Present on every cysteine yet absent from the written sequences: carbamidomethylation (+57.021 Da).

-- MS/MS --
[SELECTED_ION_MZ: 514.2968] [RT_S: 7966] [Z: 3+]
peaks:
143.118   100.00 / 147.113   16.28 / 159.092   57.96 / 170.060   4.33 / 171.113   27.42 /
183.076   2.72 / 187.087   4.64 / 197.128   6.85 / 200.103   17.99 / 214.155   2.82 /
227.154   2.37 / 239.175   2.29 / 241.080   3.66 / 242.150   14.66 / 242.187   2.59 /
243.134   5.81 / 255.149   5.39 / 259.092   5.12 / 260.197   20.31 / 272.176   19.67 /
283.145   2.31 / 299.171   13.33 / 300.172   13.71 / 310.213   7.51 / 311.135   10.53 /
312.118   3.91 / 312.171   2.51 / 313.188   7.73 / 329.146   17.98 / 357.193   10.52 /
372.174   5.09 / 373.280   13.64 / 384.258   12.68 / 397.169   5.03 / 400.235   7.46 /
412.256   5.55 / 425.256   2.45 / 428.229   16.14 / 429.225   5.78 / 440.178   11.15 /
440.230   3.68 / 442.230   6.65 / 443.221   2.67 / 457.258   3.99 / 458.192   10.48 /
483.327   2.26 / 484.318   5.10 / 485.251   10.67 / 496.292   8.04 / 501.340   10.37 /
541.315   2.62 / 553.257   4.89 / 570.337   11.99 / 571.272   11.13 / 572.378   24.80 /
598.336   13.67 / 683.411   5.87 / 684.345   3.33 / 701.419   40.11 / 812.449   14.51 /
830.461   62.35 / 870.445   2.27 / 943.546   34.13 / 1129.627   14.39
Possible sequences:
#1 GIAGIWLEEAQILK, probability 99%
PTMs: none; Chemical formula: C72H117N17O20; Monoisotopic mass: 1539.8661 Da; Mass error: +1.6 ppm; Intensity explained: 83%; From protein: Iron ABC transporter (B9G79_10825, A0A1Z3N973); Measured neutral mass: 1539.869 Da; Residues the ladder does not order: G1-I2
Fragment matches: 143.12 is a2 | 147.11 is y1 | 159.09 is immonium W | 171.11 is b2 | 200.10 is internal-AQ | 214.16 is a3 | 241.08 is internal-EE-H2O | 242.15 is b3 | 242.19 is y2-H2O | 243.13 is internal-LE | 259.09 is internal-EE | 260.20 is y2 | 272.18 is internal-IW-CO | 299.17 is b4 | 300.17 is internal-IW | 311.14 is internal-EAQ-H2O | 313.19 is internal-AQI | 329.15 is internal-EAQ | 357.19 is internal-GIW | 372.17 is internal-LEE | 373.28 is y3 | 384.26 is a5 | 412.26 is b5 | 428.23 is internal-AGIW | 442.23 is internal-EAQI | 458.19 is internal-EEAQ | 483.33 is y4-H2O | 501.34 is y4 | 570.34 is a6 | 572.38 is y5 | 598.34 is b6 | 683.41 is y6-H2O | 701.42 is y6 | 812.45 is y7-H2O | 830.46 is y7 | 943.55 is y8 | 1129.63 is y9

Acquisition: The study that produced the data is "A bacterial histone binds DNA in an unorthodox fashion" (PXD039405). Experimental condition: organism: Bdellovibrio bacteriovorus; material: cells; extract: whole cell extract; method: Q Exactive, HCD, 120 min gradient. Protease for the digest: trypsin. Fragmentation was carried out by HCD.